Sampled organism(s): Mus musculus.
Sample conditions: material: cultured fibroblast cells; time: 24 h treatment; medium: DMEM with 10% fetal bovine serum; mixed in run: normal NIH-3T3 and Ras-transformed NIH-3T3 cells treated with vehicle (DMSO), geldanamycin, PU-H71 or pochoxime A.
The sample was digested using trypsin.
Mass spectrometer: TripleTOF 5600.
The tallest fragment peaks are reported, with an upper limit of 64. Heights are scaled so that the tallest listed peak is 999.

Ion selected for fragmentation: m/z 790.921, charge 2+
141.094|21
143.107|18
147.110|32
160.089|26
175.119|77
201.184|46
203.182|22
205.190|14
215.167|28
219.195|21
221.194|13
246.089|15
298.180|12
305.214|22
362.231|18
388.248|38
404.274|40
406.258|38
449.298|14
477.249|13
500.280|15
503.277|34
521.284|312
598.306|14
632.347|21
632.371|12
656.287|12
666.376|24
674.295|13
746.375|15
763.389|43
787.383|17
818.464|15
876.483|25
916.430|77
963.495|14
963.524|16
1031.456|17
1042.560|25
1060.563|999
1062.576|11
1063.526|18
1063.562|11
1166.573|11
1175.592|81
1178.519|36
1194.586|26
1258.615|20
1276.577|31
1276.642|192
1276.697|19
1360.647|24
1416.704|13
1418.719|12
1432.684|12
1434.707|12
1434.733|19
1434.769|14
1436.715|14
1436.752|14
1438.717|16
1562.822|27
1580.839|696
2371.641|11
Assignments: {"y1+ +R": 175.119, "y6+": 632.347, "y7+ +M": 763.389, "y8+ +I": 876.483, "y9+ +S": 963.524, "y10+ +P": 1060.563, "y11+ +D": 1175.592, "b1+ +[iTRAQ8plex]-T": 406.258, "b2+ +D": 521.284, "b5+ +PSI": 818.464, "b8+ +MGG": 1063.526, "b9+ +M": 1194.586, "y7-NH3+": 746.375, "y10-H2O+": 1042.560, "b2-H2O+": 503.277, "precursor+": 1580.839, "int MGG": 246.089, "whole tag": 305.214}
Proposed sequence: [iTRAQ8plex]-TDPSIMGGMIVR
Chance of being right: 99%
Other possibilities: -
Modifications: an iTRAQ 8-plex tag on the N-terminus
Elemental formula: C60[13C]7H117N18[15N]O20S2
Theoretical neutral mass: 1579.8369 Da
Explained intensity: 69%
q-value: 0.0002
From protein: ATP synthase peripheral stalk subunit OSCP, mitochondrial (Atp5po, Q9DB20)
Residues: 177-188
Measured neutral mass: 1579.827 Da